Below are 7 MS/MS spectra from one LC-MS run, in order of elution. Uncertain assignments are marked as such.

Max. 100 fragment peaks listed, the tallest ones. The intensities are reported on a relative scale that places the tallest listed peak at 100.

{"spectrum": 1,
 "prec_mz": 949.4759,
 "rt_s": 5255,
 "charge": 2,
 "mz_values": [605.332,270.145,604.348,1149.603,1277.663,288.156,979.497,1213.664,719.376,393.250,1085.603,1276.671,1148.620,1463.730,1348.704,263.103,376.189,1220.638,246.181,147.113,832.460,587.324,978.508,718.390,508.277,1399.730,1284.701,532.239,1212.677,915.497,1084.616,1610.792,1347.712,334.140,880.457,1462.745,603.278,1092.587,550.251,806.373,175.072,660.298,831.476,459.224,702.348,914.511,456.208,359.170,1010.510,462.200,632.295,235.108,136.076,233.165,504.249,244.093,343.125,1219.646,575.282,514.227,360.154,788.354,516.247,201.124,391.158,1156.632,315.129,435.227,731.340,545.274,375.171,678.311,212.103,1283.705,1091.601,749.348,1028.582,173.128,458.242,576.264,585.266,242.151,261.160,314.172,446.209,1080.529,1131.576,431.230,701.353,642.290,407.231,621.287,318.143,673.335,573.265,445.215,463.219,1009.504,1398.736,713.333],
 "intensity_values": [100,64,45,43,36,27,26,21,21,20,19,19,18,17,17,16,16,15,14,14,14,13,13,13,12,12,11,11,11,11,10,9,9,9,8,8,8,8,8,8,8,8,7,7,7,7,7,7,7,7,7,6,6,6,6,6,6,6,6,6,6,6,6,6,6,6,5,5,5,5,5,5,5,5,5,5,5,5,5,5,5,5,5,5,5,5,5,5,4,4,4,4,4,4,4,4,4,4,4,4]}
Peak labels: y(1) +K = 147.113 | y(2) +V = 246.181 | y(3) +F = 393.250 | y(4) +N[Deamidated] = 508.277 | y(5) +P = 605.332 | y(6) +N = 719.376 | y(7) +L = 832.460 | y(8) +M[Oxidation] = 979.497 | y(9) +I = 1092.587 | y(10) +G = 1149.603 | y(11) +A = 1220.638 | y(12) +G = 1277.663 | y(13) +A = 1348.704 | y(14) +D = 1463.730 | y(15) +F = 1610.792 | b(2) +SS = 175.072 | b(3) +I = 288.156 | b(4) +F = 435.227 | b(5) +D = 550.251 | b(6) +A = 621.287 | b(7) +G = 678.311 | b(8) +A = 749.348 | b(9) +G = 806.373 | y(6)-NH3 = 702.348 | y(8)-CH4SO = 915.497 | y(9)-CH4SO = 1028.582 | y(10)-CH4SO = 1085.603 | y(11)-CH4SO = 1156.632 | y(12)-CH4SO = 1213.664 | y(13)-CH4SO = 1284.701 | y(14)-CH4SO = 1399.730 | b(3)-H2O = 270.145 | b(5)-H2O = 532.239 | b(6)-H2O = 603.278 | b(7)-H2O = 660.298 | b(8)-H2O = 731.340 | b(9)-H2O = 788.354 | a(4) = 407.231 | internal SI-CO = 173.128 | internal SI = 201.124 | internal NP = 212.103 | internal IF-CO = 233.165 | internal FD-CO = 235.108 | internal AGI = 242.151 | internal DAG = 244.093 | internal IF = 261.160 | internal FD = 263.103 | internal DAGA = 315.129 | internal FDA = 334.140 | internal PN[Deamidated]F = 360.154 | internal M[Oxidation]LN = 375.171 | internal IFD = 376.189 | internal GIM[Oxidation]L = 431.230 | internal PN[Deamidated]FV = 459.224 | internal SIFD = 463.219
Proposed sequence: SSIFDAGAGIM[Oxidation]LNPN[Deamidated]FVK (prob. 0.95); or SSIFDAGAGIM[Oxidation]LN[Deamidated]PNFVK (prob. 0.05)

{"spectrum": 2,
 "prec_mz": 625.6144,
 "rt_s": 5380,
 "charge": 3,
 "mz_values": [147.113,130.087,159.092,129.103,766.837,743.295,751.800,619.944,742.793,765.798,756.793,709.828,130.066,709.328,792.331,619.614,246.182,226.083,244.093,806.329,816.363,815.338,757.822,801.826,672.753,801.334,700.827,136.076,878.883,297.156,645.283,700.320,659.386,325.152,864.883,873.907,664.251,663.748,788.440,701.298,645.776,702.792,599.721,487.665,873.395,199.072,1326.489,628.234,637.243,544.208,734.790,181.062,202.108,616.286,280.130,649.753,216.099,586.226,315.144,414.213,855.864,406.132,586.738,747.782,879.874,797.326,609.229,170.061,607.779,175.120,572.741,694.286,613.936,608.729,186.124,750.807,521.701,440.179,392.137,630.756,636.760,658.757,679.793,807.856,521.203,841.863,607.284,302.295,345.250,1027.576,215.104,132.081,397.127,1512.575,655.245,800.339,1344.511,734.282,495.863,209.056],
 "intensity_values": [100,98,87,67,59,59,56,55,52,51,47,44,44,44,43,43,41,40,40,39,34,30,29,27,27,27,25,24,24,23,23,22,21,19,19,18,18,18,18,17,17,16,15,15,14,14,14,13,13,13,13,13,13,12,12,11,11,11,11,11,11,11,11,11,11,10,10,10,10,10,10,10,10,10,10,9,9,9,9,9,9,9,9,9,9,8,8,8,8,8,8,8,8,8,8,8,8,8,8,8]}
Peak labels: y(1) +K = 147.113 | y(2) +V = 246.182 | y(3) +V = 345.250 | y(6) +GAW = 659.386 | y(7) +E = 788.440 | y(10)++ +E[Cation:Ca]YL = 616.286 | y(11)++ +W = 709.328 | y(12)++ +D = 766.837 | y(13)++ +V = 816.363 | y(14)++ +N = 873.395 | b(2) +EN = 244.093 | b(11) = 1344.511 | y(1)-H2O = 129.103 | y(1)-NH3 = 130.087 | y(10)-H2O++ = 607.284 | y(10)-NH3++ = 607.779 | y(11)-H2O++ = 700.320 | y(12)-H2O++ = 757.822 | y(13)-NH3++ = 807.856 | y(14)-NH3++ = 864.883 | b(2)-H2O = 226.083 | b(3)-H2O = 325.152 | b(4)-H2O = 440.179 | b(11)-H2O = 1326.489 | b(12)-H2O = 1512.575 | a(2) = 216.099 | prec-H2O+++ = 619.614 | prec-NH3+++ = 619.944 | internal VD = 215.104 | internal GAW = 315.144 | internal GAWV = 414.213 | immonium Y = 136.076 | immonium W = 159.092 | y(11)-H2O++ M+1 = 700.827 | y(11)++ M+1 = 709.828
Proposed sequence: ENVDWEYLEGAWVVK with a calcium ion in place of two protons (+37.947 Da) (unlocalised) (prob. 0.90)

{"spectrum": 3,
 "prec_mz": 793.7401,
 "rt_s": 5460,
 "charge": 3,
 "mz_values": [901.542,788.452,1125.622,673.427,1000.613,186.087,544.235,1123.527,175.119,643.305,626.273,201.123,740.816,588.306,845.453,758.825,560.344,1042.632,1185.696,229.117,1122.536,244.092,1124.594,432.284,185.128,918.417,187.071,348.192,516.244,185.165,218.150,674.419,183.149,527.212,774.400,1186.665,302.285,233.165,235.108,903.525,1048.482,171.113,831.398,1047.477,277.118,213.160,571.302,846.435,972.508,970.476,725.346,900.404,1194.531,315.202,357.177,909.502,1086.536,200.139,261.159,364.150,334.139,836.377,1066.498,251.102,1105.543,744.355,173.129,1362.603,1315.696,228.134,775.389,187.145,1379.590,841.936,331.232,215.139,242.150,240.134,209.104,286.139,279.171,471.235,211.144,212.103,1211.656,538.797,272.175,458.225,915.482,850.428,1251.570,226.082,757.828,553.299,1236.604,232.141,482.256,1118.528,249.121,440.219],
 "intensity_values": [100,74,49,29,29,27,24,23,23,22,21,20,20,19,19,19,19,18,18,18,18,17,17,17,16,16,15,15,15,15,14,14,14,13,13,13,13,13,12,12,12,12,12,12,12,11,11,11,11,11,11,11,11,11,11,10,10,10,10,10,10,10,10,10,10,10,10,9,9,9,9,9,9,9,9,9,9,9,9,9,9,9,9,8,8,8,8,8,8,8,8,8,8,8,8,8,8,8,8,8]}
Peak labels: y(2) +AK = 218.150 | y(3) +L = 331.232 | y(4) +T = 432.284 | y(5) +Q = 560.344 | y(6) +I = 673.427 | y(7) +D = 788.452 | y(8) +I = 901.542 | y(9) +V = 1000.613 | y(11) +GQ = 1185.696 | b(5) = 544.235 | b(6) +V = 643.305 | b(7) +T = 744.355 | b(8) +S = 831.398 | b(9) +S = 918.417 | b(11) +FE = 1194.531 | b(12) +G = 1251.570 | b(13) +Q = 1379.590 | y(2)-H2O = 200.139 | y(2)-NH3 = 201.123 | y(17)-H2O++ = 909.502 | b(5)-NH3 = 527.212 | b(6)-NH3 = 626.273 | b(9)-H2O = 900.404 | b(10)-H2O = 1047.477 | b(13)-NH3 = 1362.603 | a(5) = 516.244 | internal FEG = 334.139 | internal DIQ = 357.177 | internal SFE = 364.150 | internal DIQT = 458.225 | b(10)-H2O M+1 = 1048.482
Proposed sequence: SN[Deamidated]NNIVTSSFEGQVIDIQTLAK (prob. 0.50); or SNN[Deamidated]NIVTSSFEGQVIDIQTLAK (prob. 0.35); or SNNN[Deamidated]IVTSSFEGQVIDIQTLAK (prob. 0.10)

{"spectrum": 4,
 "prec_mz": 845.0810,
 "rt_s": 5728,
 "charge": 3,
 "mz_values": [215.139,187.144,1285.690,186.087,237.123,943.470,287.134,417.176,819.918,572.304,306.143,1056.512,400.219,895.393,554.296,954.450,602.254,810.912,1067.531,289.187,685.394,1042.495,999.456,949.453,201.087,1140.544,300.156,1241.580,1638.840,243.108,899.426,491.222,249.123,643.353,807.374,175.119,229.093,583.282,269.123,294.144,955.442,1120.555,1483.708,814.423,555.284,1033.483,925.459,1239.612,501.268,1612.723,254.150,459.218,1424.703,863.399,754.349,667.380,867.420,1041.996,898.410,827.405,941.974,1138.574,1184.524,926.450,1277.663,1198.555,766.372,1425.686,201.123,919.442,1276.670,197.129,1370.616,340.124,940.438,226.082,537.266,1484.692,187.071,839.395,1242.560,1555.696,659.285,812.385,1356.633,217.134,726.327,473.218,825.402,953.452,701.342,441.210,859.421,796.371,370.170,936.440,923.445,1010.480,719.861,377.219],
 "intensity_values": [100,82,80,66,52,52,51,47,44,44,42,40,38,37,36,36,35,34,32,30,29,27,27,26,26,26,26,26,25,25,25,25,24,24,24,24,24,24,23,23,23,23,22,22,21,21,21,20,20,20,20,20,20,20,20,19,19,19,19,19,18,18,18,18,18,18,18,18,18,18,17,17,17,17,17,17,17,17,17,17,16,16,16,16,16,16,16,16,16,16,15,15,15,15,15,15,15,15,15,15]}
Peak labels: y(2) +AF = 237.123 | y(3) +G = 294.144 | y(9) = 895.393 | b(2) +LT = 215.139 | b(4) +GQ = 400.219 | b(5) +T = 501.268 | b(6) +A = 572.304 | b(7) +I = 685.394 | b(8) +E = 814.423 | b(9) +Q[Deamidated] = 943.470 | b(14)++ = 719.861 | b(16) +LS = 1638.840 | b(16)++ = 819.918 | b(18)++ +PF = 941.974 | b(21)++ +GDG = 1056.512 | b(2)-H2O = 197.129 | b(3)-H2O = 254.150 | b(6)-H2O = 554.296 | b(7)-H2O = 667.380 | b(9)-H2O = 925.459 | b(9)-NH3 = 926.450 | b(16)-H2O++ = 810.912 | b(23)-NH3++ = 1140.544 | a(2) = 187.144 | prec-NH3+++ = 839.395 | internal GQG = 243.108 | internal TGQ-H2O = 269.123 | internal TGQ = 287.134 | internal PFGD = 417.176 | internal PFGDGQ = 602.254
Proposed sequence: LTGQTAIEQ[Deamidated]LTSGHLSPFGDGQGAF (prob. 0.98)

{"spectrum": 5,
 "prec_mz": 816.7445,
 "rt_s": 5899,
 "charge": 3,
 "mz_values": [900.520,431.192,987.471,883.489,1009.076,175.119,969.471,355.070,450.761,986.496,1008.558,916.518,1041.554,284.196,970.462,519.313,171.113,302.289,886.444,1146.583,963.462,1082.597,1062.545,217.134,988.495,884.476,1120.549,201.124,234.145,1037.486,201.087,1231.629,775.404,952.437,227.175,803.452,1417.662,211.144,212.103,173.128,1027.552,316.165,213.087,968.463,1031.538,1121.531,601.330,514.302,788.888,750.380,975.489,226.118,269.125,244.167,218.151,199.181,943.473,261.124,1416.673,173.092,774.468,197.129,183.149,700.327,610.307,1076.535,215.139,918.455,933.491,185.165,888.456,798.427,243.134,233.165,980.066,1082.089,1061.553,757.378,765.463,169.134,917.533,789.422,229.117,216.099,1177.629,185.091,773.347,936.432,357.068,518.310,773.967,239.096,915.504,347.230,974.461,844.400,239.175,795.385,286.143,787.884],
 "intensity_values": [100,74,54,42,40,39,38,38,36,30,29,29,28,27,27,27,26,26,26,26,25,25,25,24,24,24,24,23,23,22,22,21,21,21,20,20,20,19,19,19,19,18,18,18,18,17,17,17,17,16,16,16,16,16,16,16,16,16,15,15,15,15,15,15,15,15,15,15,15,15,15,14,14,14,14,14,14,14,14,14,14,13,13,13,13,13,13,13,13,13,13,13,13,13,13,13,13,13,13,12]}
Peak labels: y(2) +SK = 234.145 | y(3) +I = 347.230 | y(5) +TA = 519.313 | y(8) +NGL = 803.452 | y(9) +P = 900.520 | y(9)++ = 450.761 | y(10) +M = 1031.538 | y(11) +D = 1146.583 | b(2) +LP = 211.144 | b(7) = 757.378 | b(8) +E = 886.444 | b(9) +T = 987.471 | b(13) = 1417.662 | y(4)-NH3++ = 201.124 | y(9)-NH3 = 883.489 | y(18)-H2O++ = 968.463 | b(9)-H2O = 969.471 | b(9)-NH3 = 970.462 | a(2) = 183.149 | internal PGN = 269.125 | internal PFA = 316.165 | internal PFAD = 431.192
Proposed sequence: LPGNLN[Deamidated]FETPFADMPNGLTAISK (prob. 0.50); or LPGN[Deamidated]LNFETPFADMPNGLTAISK (prob. 0.45)

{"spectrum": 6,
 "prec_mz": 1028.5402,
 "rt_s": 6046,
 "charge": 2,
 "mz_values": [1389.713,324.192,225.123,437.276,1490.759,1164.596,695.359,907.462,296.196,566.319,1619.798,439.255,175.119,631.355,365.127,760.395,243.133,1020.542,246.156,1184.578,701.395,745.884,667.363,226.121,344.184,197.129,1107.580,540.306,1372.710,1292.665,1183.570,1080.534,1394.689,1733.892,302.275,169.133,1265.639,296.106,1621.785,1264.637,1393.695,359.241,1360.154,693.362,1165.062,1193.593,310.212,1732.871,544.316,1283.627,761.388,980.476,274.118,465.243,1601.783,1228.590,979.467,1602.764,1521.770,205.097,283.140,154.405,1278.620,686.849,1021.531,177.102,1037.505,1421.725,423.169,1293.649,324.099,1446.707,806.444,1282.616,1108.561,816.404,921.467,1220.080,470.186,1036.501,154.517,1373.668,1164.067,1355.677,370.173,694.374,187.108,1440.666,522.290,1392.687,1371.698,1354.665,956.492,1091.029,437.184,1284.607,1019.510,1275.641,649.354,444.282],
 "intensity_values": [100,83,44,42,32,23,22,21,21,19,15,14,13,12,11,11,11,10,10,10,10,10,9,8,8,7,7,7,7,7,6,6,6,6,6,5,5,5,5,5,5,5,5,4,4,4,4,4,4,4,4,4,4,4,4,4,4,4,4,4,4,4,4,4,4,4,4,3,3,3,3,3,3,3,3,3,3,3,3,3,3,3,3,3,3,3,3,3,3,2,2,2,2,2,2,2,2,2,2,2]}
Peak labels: y(1) +R = 175.119 | y(2) +A = 246.156 | y(3) +I = 359.241 | y(5) +NA = 544.316 | y(6) +S = 631.355 | y(7) +E = 760.395 | y(8) +F = 907.462 | y(9) +I = 1020.542 | y(10) +S = 1107.580 | y(11) +G = 1164.596 | y(12) +Q = 1292.665 | y(13) +P = 1389.713 | y(13)++ = 695.359 | y(14) +T = 1490.759 | y(14)++ = 745.884 | y(15) +E = 1619.798 | y(16) +L = 1732.871 | b(2) +[Formyl]-VP = 225.123 | b(3) +V = 324.192 | b(4) +L = 437.276 | b(5) +E = 566.319 | b(6) +T = 667.363 | y(12)-NH3 = 1275.641 | y(13)-H2O = 1371.698 | y(13)-NH3++ = 686.849 | y(15)-H2O = 1601.783 | y(15)-NH3 = 1602.764 | y(18)-NH3++ = 956.492 | b(6)-H2O = 649.354 | b(10)-NH3 = 1019.510 | a(2) = 197.129 | a(3) = 296.196 | internal PQ = 226.121 | internal LE = 243.133 | internal PQG = 283.140 | internal PVL = 310.212 | internal LET = 344.184 | internal PQGS = 370.173 | internal PVLE = 439.255 | internal PVLET = 540.306
Proposed sequence: [Formyl]-VPVLETPQGSIFESNAIAR (prob. 0.90)

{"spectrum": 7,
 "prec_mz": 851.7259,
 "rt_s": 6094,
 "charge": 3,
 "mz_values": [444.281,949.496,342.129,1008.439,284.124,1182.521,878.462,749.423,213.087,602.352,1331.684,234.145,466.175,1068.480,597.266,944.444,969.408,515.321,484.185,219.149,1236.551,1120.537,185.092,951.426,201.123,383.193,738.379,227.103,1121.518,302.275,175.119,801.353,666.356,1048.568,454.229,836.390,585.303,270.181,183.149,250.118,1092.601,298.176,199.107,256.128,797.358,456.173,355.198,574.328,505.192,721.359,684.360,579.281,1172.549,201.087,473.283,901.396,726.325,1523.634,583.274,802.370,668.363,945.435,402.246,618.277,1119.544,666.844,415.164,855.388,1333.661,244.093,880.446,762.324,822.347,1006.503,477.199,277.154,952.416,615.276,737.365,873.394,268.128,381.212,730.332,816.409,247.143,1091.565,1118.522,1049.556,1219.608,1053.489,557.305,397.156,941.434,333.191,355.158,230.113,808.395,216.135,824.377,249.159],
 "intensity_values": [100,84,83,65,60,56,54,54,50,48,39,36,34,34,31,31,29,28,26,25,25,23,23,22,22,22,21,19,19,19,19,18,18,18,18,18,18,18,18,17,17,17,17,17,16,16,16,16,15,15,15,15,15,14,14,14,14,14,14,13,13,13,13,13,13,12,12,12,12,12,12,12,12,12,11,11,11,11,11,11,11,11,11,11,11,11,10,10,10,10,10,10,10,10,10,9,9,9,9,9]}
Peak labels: y(1) +R = 175.119 | y(3) +NL = 402.246 | y(4) +A = 473.283 | y(5) +T = 574.328 | y(6) +M[Oxidation] = 721.359 | y(7) +D = 836.390 | y(8) +D = 951.426 | y(9) +G = 1008.439 | y(10) +L = 1121.518 | y(11) +D = 1236.551 | y(20)++ = 1120.537 | b(4) = 415.164 | b(6) +SL = 615.276 | b(7) +W = 801.353 | y(5)-NH3 = 557.305 | y(9)-CH4SO = 944.444 | y(11)-CH4SO = 1172.549 | b(4)-H2O = 397.156 | b(5)-H2O = 484.185 | b(6)-H2O = 597.266
Proposed sequence: [Formyl]-GMPTSLWVSTTQDLGDDM[Oxidation]TANLR (prob. 0.85); or anything else (prob. 0.15)

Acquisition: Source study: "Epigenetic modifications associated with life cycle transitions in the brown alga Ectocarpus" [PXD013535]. Sample: Ectocarpus siliculosus. The sample: strain: Ec32; material: histones from isolated nuclei; extract: acid-extracted histones, SDS-PAGE gel band, protease digest. Digestion was done with trypsin. Fragmentation by HCD; spectra measured on Q Exactive HF-X.